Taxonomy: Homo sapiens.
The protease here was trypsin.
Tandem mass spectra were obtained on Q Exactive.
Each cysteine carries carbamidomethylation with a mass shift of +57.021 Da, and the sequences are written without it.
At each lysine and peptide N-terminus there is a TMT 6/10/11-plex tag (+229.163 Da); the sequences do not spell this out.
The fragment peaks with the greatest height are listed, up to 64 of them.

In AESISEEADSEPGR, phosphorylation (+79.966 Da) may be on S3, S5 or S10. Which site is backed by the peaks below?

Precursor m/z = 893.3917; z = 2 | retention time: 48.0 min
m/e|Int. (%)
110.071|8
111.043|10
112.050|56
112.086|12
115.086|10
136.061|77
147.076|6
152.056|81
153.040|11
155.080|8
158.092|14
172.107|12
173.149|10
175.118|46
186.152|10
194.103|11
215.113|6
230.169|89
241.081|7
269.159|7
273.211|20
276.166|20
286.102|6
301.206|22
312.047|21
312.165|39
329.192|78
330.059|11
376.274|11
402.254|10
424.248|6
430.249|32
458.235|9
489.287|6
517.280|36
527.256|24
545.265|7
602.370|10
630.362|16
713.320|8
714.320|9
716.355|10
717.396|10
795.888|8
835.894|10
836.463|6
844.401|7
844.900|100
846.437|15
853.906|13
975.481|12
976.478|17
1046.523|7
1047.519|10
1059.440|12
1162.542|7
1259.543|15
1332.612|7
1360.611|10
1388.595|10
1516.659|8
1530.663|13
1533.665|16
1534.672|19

It is on S10, making the peptide AESISEEADS[Phospho]EPGR. S10 fits b5+ at 717.396, b6+ at 846.437 and b7+ at 975.481; the alternative, S5, fails to. The observation of b3+ at 517.280, b4+ at 630.362 and b6+ at 846.437 is consistent with S10 and inconsistent with S3.

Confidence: 99%
Interpreted peaks: 230.169 [tag ion], 329.192 [y3+], 175.118 [y1+], 312.165 [y3-NH3+], 517.280 [b3+], 430.249 [b2+], 527.256 [y5-H3PO4+], 301.206 [b1+], 273.211 [a1+], 630.362 [b4+], 846.437 [b6+], 158.092 [y1-NH3+], 975.481 [b7+], 112.086 [R-NH3 immonium], 717.396 [b5+], 602.370 [a4+], 402.254 [a2+], 458.235 [y4+], 713.320 [y7-H3PO4+], 1046.523 [b8+], 844.401 [prec-H3PO4++], 489.287 [a3+], 215.113 [y2-NH3+]